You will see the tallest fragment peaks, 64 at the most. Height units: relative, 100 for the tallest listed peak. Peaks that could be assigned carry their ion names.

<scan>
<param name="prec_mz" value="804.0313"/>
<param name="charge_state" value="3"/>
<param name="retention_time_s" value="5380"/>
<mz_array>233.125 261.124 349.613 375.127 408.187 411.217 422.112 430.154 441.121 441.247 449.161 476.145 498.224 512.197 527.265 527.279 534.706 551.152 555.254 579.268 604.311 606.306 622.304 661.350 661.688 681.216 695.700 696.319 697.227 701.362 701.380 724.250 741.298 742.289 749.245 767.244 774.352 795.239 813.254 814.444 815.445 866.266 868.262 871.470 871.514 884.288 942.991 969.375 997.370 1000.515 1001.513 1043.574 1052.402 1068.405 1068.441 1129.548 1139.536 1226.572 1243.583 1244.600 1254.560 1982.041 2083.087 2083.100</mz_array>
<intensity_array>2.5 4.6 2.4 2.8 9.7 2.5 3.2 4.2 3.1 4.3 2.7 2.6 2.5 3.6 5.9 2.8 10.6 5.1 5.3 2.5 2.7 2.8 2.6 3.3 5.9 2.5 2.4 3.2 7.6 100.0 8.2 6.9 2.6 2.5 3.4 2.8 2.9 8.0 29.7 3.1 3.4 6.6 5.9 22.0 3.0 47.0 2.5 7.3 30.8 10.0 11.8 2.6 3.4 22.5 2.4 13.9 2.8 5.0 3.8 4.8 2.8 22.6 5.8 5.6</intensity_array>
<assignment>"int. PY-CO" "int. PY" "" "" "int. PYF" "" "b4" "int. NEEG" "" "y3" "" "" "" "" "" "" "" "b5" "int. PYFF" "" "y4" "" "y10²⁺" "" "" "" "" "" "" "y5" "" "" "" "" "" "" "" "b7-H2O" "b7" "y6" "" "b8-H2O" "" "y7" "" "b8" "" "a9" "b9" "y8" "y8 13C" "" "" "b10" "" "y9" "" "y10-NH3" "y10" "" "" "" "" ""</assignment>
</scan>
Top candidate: C(+57.02)GGM(+15.99)EFDAIAVNEEGIPYFFK (0.99)
Chemical formula: C109H156N24O34S2
Calculated mass: 2409.0657 Da
Intensity explained: 68%
Backbone bonds with an ion: 14 of 20
Observed mass: 2409.072 Da

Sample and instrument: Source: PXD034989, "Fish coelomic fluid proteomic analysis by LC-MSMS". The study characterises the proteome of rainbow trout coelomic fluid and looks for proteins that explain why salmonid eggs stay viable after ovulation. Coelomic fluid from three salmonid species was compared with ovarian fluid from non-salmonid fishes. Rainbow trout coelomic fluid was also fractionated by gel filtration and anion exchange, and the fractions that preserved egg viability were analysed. Proteins were proteolysed with trypsin. Data acquired on timsTOF Pro.